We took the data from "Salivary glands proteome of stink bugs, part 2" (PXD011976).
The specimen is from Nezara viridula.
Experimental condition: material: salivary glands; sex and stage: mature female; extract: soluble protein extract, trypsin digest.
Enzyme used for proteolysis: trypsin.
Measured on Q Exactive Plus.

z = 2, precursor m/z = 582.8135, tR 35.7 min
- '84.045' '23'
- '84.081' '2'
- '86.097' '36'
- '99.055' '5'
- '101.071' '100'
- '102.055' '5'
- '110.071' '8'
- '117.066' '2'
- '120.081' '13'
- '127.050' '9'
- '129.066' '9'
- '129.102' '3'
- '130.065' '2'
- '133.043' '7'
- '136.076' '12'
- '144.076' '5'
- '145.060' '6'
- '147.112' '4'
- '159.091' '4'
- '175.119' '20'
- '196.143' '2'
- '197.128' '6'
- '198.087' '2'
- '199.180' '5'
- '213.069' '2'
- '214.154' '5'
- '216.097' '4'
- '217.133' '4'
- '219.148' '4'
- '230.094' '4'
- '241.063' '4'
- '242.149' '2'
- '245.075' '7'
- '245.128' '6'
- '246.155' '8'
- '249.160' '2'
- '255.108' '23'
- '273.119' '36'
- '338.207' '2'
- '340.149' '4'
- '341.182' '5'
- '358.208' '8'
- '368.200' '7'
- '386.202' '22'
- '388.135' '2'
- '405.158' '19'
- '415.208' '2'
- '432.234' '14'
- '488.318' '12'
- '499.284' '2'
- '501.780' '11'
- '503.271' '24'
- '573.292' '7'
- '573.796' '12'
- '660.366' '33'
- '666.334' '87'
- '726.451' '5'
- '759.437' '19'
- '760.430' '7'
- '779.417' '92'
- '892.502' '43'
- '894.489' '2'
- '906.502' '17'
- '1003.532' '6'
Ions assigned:
175.12  y1 +R
246.16  y2 +A
432.23  y3 +W
503.27  y4 +A
666.33  y5 +Y
779.42  y6 +I
892.50  y7 +I
145.06  b2 +GS
273.12  b3 +Q
386.20  b4 +I
499.28  b5 +I
415.21  y3-17
1003.53  y8-17
127.05  b2-18
255.11  b3-18
117.07  a2
358.21  a4
198.09  SQ-18 internal
214.15  QI-28 internal
216.10  SQ internal
242.15  QI internal
84.05  Imm-Q-17
86.10  Imm-L/I
101.07  Imm-Q
136.08  Imm-Y
159.09  Imm-W
ID: GSQIIYAWAR, very high, 99%
Mods: none; Elemental formula: C54H81N15O14; Theoretical neutral mass: 1163.6087 Da; Share of listed intensity explained: 68%; Backbone bonds with an ion: 8 of 9; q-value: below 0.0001
Probably co-isolated: C(cam)PFVGDISIR, charge 2, m/z 582.30; its peaks: b3 405.16, y4 488.32, y6 660.37, y7 759.44, y8 906.50